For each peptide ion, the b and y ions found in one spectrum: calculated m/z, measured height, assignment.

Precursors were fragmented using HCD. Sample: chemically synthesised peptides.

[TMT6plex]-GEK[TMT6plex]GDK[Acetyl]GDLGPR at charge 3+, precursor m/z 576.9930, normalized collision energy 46
442.277: I = 10000 <y4>; 644.351: I = 4600 <b8++>; 473.274: I = 2800 <b5++>; 784.431: I = 2400 <y7>; 175.119: I = 2300 <y1>
329.193: I = 1000 <y3>; 416.234: I = 900 <b2>; 272.172: I = 800 <y2>; 586.837: I = 600 <b7++>; 614.326: I = 500 <y6>
287.192: I = 400 <b1>; 558.327: I = 400 <b6++>; 415.760: I = 300 <b4++>; 899.458: I = 300 <y8>; 956.480: I = 300 <y9>
387.250: I = 200 <b3++>; 657.372: I = 200 <y10++>; 729.404: I = 200 <b10++>

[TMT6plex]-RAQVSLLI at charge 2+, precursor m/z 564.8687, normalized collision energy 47
386.237: I = 10000 <b5++>; 771.467: I = 5065 <b5>; 743.466: I = 4535 <y7>; 457.308: I = 3066 <b2>; 342.721: I = 2533 <b4++>
132.102: I = 2134 <y1>; 585.367: I = 2000 <b3>; 245.186: I = 1733 <y2>; 684.435: I = 1600 <b4>; 442.779: I = 1466 <b6++>
884.552: I = 1067 <b6>; 499.321: I = 667 <b7++>

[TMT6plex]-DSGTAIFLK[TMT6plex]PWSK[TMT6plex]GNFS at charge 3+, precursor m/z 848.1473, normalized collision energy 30
696.419: I = 10000 <b9++>; 1151.605: I = 3000 <y8>; 345.197: I = 1000 <b1>; 774.419: I = 1000 <b6>

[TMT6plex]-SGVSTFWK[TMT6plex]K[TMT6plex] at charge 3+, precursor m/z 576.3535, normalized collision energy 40
376.276: I = 10000 <y1>; 808.440: I = 2900 <b6>; 473.292: I = 2600 <b3>; 705.929: I = 2600 <y8++>; 661.372: I = 2300 <b5>
560.324: I = 2200 <b4>; 374.224: I = 2100 <b2>; 627.884: I = 2000 <y6++>; 317.202: I = 1801 <b1>; 676.392: I = 1801 <b8++>
733.534: I = 1600 <y2>; 919.613: I = 1400 <y3>; 533.844: I = 1300 <y4++>; 994.520: I = 1300 <b7>; 460.310: I = 1200 <y3++>
1066.681: I = 1200 <y4>; 1254.761: I = 1200 <y6>

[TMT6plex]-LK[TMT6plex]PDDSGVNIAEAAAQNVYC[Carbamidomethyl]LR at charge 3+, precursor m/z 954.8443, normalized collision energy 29
692.895: I = 10000 <b9++>; 749.438: I = 3999 <b10++>; 849.477: I = 3401 <b12++>; 1365.658: I = 3301 <y12>; 514.313: I = 3201 <b5++>
784.956: I = 3201 <b11++>; 1094.541: I = 2900 <y9>; 1023.504: I = 2700 <y8>; 1294.621: I = 2700 <y11>; 1165.578: I = 2600 <y10>
635.874: I = 2300 <b8++>; 884.996: I = 2300 <b13++>; 456.800: I = 2200 <b4++>; 952.467: I = 1600 <y7>; 586.340: I = 1500 <b7++>
920.514: I = 1400 <b14++>; 824.408: I = 1300 <y6>; 611.297: I = 1000 <y4>; 700.512: I = 800 <b2>; 350.760: I = 700 <b2++>
1592.785: I = 700 <y14>; 175.119: I = 600 <y1>; 710.365: I = 600 <y5>; 1270.741: I = 600 <b8>; 1384.784: I = 600 <b9>
1478.742: I = 600 <y13>; 343.254: I = 500 <b1>; 448.234: I = 500 <y3>; 956.033: I = 500 <b15++>; 1027.619: I = 500 <b5>
1171.672: I = 400 <b7>; 1835.907: I = 400 <y17>; 557.829: I = 300 <b6++>; 912.592: I = 300 <b4>; 1020.062: I = 300 <b16++>
1497.868: I = 300 <b10>; 288.203: I = 200 <y2>; 1077.084: I = 200 <b17++>; 1114.651: I = 200 <b6>; 1126.618: I = 200 <b18++>
1260.639: I = 200 <y21++>; 1344.707: I = 200 <b21++>; 1568.905: I = 200 <b11>; 1950.934: I = 200 <y18>

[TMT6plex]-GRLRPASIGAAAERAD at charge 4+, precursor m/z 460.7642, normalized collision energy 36
561.263: I = 10000 <y5>; 632.300: I = 7300 <y6>; 569.356: I = 6099 <b9++>; 379.907: I = 4900 <b9+++>; 490.226: I = 4500 <y4>
323.205: I = 4299 <b7+++>; 760.358: I = 4099 <y8>; 403.586: I = 3501 <b10+++>; 484.304: I = 2700 <b7++>; 604.875: I = 2600 <b10++>
427.265: I = 2200 <b11+++>; 361.183: I = 1700 <y3>; 703.337: I = 1700 <y7>; 640.393: I = 1500 <b11++>; 540.846: I = 1300 <b8++>
360.900: I = 900 <b8+++>; 493.958: I = 800 <b13+++>; 440.788: I = 600 <b6++>; 450.944: I = 600 <b12+++>; 675.912: I = 600 <b12++>
134.045: I = 500 <y1>; 222.150: I = 500 <b2++>; 281.135: I = 500 <y5++>; 294.194: I = 400 <b6+++>; 316.654: I = 400 <y6++>
205.082: I = 300 <y2>; 356.743: I = 300 <b4++>; 699.378: I = 300 <y14++>; 352.172: I = 200 <y7++>

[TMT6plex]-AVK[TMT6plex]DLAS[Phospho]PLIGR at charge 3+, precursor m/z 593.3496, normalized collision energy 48
436.784: I = 10000 <b4++>; 175.119: I = 4500 <y1>; 555.361: I = 3201 <y5>; 301.207: I = 3101 <b1>; 493.326: I = 2300 <b5++>
232.140: I = 2200 <y2>; 400.276: I = 1899 <b2>; 528.845: I = 1300 <b6++>; 345.224: I = 900 <y3>; 379.270: I = 500 <b3++>
872.561: I = 400 <b4>; 458.309: I = 300 <y4>

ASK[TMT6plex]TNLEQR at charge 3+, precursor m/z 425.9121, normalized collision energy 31
175.119: I = 10000 <y1>; 545.304: I = 9229 <y4>; 432.220: I = 8716 <y3>; 303.178: I = 6284 <y2>; 559.330: I = 4102 <y7++>
516.334: I = 3975 <b3>; 659.347: I = 3589 <y5>; 760.395: I = 2820 <y6>; 159.076: I = 1666 <b2>; 617.382: I = 1666 <b4>
602.846: I = 1282 <y8++>

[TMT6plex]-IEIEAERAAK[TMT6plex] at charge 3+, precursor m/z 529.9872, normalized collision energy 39
437.769: I = 10000 <y6++>; 518.350: I = 9229 <y3>; 714.424: I = 8975 <b4>; 472.297: I = 7949 <b2>; 447.313: I = 7178 <y2>
337.729: I = 5640 <y4++>; 376.276: I = 5640 <y1>; 623.354: I = 5127 <y9++>; 585.381: I = 4871 <b3>; 558.832: I = 4102 <y8++>
785.461: I = 3589 <b5>; 343.254: I = 3333 <b1>; 535.806: I = 3333 <b7++>; 914.503: I = 1794 <b6>; 502.290: I = 1025 <y7++>
606.843: I = 769 <b9++>; 402.250: I = 513 <y5++>; 571.324: I = 513 <b8++>; 1003.573: I = 256 <y7>

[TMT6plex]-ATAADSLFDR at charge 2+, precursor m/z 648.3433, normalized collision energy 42
175.119: I = 10000 <y1>; 659.356: I = 6499 <b5>; 637.330: I = 6401 <y5>; 746.388: I = 3799 <b6>; 301.207: I = 2600 <b1>
473.292: I = 2300 <b3>; 402.255: I = 2000 <b2>; 544.329: I = 1600 <b4>; 290.146: I = 700 <y2>; 859.472: I = 700 <b7>
995.479: I = 700 <y9>; 437.214: I = 600 <y3>; 894.432: I = 600 <y8>; 550.298: I = 500 <y4>; 1121.568: I = 500 <b9>
752.357: I = 400 <y6>; 823.394: I = 400 <y7>

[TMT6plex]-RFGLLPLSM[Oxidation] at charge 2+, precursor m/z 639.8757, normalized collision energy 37
457.295: I = 10000 <b6++>; 816.529: I = 7700 <b5>; 513.837: I = 6201 <b7++>; 253.085: I = 4500 <y2>; 557.353: I = 3899 <b8++>
408.768: I = 3601 <b5++>; 703.445: I = 3000 <b4>; 166.053: I = 2900 <y1>; 1026.666: I = 2400 <b7>; 463.222: I = 2300 <y4>
352.226: I = 800 <b4++>; 1113.698: I = 700 <b8>; 913.582: I = 600 <b6>; 386.271: I = 500 <b1>; 590.361: I = 400 <b3>
366.169: I = 200 <y3>; 576.306: I = 100 <y5>

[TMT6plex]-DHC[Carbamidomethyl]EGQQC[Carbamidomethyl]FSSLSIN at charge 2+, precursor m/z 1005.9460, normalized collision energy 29
622.753: I = 10000 <b8++>; 542.738: I = 6602 <b7++>; 696.287: I = 4900 <b9++>; 1084.468: I = 4700 <b7>; 739.803: I = 4500 <b10++>
956.409: I = 4099 <b6>; 345.197: I = 3201 <b1>; 771.329: I = 2600 <b4>; 482.256: I = 2300 <b2>; 783.319: I = 1801 <b11++>
642.287: I = 1700 <b3>; 883.377: I = 1700 <b13++>; 133.061: I = 1600 <y1>; 828.351: I = 1400 <b5>; 1244.499: I = 1200 <b8>
1391.567: I = 1000 <b9>; 246.145: I = 900 <y2>; 839.861: I = 600 <b12++>; 1478.599: I = 600 <b10>; 333.177: I = 300 <y3>